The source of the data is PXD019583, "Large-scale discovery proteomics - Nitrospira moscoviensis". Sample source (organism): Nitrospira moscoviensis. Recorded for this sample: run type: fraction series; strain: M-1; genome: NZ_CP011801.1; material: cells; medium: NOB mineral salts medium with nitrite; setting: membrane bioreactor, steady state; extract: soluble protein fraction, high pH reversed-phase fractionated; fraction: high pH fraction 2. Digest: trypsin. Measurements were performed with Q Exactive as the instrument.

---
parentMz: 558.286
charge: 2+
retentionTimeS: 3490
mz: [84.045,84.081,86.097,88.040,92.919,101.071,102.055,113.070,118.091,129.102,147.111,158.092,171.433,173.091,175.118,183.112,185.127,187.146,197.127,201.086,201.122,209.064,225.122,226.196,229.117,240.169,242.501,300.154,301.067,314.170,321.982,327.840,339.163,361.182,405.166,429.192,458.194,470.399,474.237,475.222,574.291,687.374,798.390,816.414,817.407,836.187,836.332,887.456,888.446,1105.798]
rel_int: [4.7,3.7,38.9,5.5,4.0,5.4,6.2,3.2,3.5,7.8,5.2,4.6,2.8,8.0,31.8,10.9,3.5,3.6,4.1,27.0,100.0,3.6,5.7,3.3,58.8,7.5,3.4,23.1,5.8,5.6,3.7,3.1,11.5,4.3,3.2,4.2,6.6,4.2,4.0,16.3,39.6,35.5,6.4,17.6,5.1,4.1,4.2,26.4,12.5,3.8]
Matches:
#1 DLAEIVNADR	99%
Modified residues: none
Formula: C46H78N14O18
Calculated monoisotopic mass: 1114.5619 Da
Intensity explained: 76%
Backbone bonds with an ion: 7 of 9
Source protein: OmpA-like domain-containing protein (NITMOv2_2507, A0A0K2GD97)
Organism: Nitrospira moscoviensis
Precursor neutral mass: 1114.557 Da
Stretches of unproven order: D1-L2, A8-D9
Matched peaks: imm(E-H2O) 84.045 | imm(L/I) 86.097 | a1 88.040 | imm(E) 102.055 | y1-NH3 158.092 | int. AE-CO 173.091 | y1 175.118 | int. LA 185.127 | int. AE 201.086 | a2 201.122 | b2 229.117 | b3 300.154 | int. LAE 314.170 | y3 361.182 | b4 429.192 | y4-NH3 458.194 | y4 475.222 | y5 574.291 | y6 687.374 | y7 816.414 | y8 887.456